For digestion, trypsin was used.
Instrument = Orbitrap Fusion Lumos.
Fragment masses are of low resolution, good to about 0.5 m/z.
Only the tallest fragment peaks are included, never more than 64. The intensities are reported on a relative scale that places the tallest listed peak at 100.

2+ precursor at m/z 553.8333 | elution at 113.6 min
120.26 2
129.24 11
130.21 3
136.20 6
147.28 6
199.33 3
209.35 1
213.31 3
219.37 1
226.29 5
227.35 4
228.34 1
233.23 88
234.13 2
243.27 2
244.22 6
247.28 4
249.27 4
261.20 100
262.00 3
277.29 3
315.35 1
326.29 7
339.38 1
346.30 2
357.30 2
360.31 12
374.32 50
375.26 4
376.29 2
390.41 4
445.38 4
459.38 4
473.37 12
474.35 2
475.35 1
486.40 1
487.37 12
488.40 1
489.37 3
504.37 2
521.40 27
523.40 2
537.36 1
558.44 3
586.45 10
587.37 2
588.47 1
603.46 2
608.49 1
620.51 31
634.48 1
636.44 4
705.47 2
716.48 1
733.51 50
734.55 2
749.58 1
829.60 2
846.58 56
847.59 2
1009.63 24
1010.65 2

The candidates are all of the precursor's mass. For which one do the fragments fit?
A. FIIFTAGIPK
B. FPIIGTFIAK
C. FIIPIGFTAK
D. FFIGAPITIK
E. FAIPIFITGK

Option A.

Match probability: 99%
Assignments: 129.24 is y_1-H2O, 147.28 is y_1, 226.29 is y_2-H2O, 233.23 is a_2, 244.22 is y_2, 261.20 is b_2, 374.32 is b_3, 375.26 is b_3 13C, 504.37 is b_4-NH3, 521.40 is b_4, 586.45 is y_6, 587.37 is y_6 13C, 733.51 is y_7, 734.55 is y_7 13C, 846.58 is y_8, 847.59 is y_8 13C